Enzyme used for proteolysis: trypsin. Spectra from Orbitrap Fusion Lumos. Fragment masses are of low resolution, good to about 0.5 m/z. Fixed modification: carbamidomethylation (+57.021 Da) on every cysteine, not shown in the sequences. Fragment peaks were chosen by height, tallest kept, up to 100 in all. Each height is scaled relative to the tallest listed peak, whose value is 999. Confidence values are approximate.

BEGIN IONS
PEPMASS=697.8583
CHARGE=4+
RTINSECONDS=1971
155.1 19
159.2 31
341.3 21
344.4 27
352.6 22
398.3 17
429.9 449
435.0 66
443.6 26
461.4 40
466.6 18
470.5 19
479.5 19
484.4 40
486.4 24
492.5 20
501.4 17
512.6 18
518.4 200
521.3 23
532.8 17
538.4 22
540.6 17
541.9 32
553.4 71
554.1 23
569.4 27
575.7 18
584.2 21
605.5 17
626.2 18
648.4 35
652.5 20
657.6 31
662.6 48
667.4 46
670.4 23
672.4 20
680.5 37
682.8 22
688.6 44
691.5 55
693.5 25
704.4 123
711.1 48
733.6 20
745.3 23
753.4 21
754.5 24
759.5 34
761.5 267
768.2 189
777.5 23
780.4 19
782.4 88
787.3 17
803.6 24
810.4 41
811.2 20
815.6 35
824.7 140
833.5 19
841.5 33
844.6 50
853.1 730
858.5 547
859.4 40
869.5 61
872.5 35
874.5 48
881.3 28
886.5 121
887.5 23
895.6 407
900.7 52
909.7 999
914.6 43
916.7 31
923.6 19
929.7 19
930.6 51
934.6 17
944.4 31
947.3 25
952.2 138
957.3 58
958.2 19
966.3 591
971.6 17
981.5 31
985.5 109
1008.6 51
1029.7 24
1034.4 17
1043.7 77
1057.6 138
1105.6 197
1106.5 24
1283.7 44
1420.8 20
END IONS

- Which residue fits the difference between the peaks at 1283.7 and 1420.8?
  The distance between the peaks is 137.1, which fits the residue mass of histidine (H), 137.1.

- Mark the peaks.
  m/z 461.4: y4
m/z 518.4: y5 +G
m/z 704.4: y6 +W
m/z 761.5: y7 +G
m/z 858.5: y8 +P
m/z 429.9: y8^2
m/z 971.6: y9 +L
m/z 753.4: y14^2
m/z 930.6: y17^2 +QPE
m/z 759.5: b7
m/z 872.5: b8 +L
m/z 1057.6: b10 +GQ
m/z 1283.7: b12 +PE
m/z 1420.8: b13 +H
m/z 768.2: b14^2 +N
m/z 824.7: b15^2 +L
m/z 853.1: b16^2 +G
m/z 909.7: b17^2 +L
m/z 966.3: b18^2 +L
m/z 841.5: y8-NH3
m/z 159.2: immonium W
m/z 859.4: y8 M+1

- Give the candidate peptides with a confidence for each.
  VASERSELGQPEHNLGLLPGWGGTQR [near certain]